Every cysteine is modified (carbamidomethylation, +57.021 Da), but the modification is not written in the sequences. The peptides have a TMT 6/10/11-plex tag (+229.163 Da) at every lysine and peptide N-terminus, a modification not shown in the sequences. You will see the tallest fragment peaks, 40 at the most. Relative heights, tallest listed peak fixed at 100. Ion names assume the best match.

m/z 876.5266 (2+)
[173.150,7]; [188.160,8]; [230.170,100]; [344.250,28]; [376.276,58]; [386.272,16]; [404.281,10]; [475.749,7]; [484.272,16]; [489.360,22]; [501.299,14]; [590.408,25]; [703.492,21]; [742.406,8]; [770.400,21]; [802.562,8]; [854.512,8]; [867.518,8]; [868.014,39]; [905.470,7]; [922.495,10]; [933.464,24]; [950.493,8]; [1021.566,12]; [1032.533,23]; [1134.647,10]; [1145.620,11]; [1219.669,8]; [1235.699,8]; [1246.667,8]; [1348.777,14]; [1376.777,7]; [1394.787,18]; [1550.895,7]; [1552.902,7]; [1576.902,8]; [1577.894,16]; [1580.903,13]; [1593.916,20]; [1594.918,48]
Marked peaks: 376.276 = y1 +K, 489.360 = y2 +L, 590.408 = y3 +T, 703.492 = y4 +L, 802.562 = y5 +V, 386.272 = b1 +R, 501.299 = b2 +D, 950.493 = b6, 475.749 = b6^2, 1376.777 = b10, 1348.777 = y10-H2O, 484.272 = b2-NH3, 770.400 = b5-NH3, 933.464 = b6-NH3, 1032.533 = b7-NH3, 1145.620 = b8-NH3, 1246.667 = b9-NH3, 922.495 = a6, 867.518 = prec-H2O^2, 868.014 = prec-NH3^2, 230.170 = cleaved tag
Top hit: RDTGQYVLTLK, 99%
Monoisotopic mass: 1751.0347 Da | Matched intensity: 65% | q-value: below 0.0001 | From protein: Titin (Ttn, A2ASS6) | Position in protein: 27644-27654

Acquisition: Derived from Mus musculus. Sample conditions: material: skeletal muscle. Enzyme used for proteolysis: trypsin. These spectra were measured on Q Exactive HF.